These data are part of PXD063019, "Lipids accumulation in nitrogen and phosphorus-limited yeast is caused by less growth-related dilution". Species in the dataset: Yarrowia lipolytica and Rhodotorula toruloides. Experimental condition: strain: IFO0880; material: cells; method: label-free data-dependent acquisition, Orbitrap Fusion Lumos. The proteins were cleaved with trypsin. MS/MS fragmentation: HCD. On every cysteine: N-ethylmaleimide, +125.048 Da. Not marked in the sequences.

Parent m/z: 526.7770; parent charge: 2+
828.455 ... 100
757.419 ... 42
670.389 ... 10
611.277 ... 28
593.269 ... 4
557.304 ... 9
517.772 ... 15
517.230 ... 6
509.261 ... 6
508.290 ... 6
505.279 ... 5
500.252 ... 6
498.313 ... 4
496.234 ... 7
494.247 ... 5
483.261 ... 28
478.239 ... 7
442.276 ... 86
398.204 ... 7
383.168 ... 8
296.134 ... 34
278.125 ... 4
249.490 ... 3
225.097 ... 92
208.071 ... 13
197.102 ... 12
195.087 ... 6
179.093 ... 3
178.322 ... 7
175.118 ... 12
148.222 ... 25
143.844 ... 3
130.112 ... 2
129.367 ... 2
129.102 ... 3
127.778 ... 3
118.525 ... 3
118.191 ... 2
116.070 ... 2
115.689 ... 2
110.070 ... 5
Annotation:
110.070 H immonium
175.118 y1
197.102 a2
225.097 b2
278.125 b3-H2O
296.134 b3
383.168 b4
442.276 y4
478.239 b5-H2O
483.261 y9++
517.772 p-H2O++
557.304 y5
593.269 b6-H2O
611.277 b6
670.389 y6
757.419 y7
828.455 y8
Possible peptides: {"SHASIDPAVR": "near certain"}
PTMs: none; Calculated monoisotopic mass: 1051.5411 Da; Precursor error: -1.5 ppm; Bond coverage: 7 of 9